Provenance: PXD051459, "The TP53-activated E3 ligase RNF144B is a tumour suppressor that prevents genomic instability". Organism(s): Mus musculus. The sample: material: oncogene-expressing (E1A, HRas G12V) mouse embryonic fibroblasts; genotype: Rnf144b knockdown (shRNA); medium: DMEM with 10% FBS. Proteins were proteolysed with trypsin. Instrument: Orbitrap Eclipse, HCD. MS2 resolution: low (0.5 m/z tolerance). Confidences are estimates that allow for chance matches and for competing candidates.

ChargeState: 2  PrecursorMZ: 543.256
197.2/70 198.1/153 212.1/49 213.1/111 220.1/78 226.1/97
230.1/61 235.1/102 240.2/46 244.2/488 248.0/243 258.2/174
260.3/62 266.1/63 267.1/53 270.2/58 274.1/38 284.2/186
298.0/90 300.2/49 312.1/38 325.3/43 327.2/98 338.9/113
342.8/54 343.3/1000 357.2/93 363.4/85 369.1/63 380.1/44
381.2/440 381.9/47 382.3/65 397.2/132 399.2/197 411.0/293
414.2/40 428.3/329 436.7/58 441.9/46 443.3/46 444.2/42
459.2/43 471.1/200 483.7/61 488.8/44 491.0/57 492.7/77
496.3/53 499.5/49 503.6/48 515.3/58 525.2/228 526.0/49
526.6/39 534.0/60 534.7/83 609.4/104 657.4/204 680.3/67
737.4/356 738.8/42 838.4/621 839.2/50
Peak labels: y2+ at 284.2, y3+ at 381.2, y4+ at 496.3, y5+ at 609.4, y6+ at 680.3, y7+ at 737.4, y7++ at 369.1, y8+ at 838.4, b2+ at 248.0, y2-H2O+ at 266.1, b2-H2O+ at 230.1, b5-H2O+ at 459.2, a2+ at 220.1, y8+ isotope at 839.2
Proposed peptide: SC[+57.0215]TGALDPHK
ID confidence: 0.99
Modifications: carbamidomethylation on C2 | Elemental formula: C44H72N14O16S | Theoretical neutral mass: 1084.4971 Da | Bonds covered: 7 of 9 | Neutral mass: 1084.497 Da | Residues whose order the peaks leave open: S1-C2, H9-K10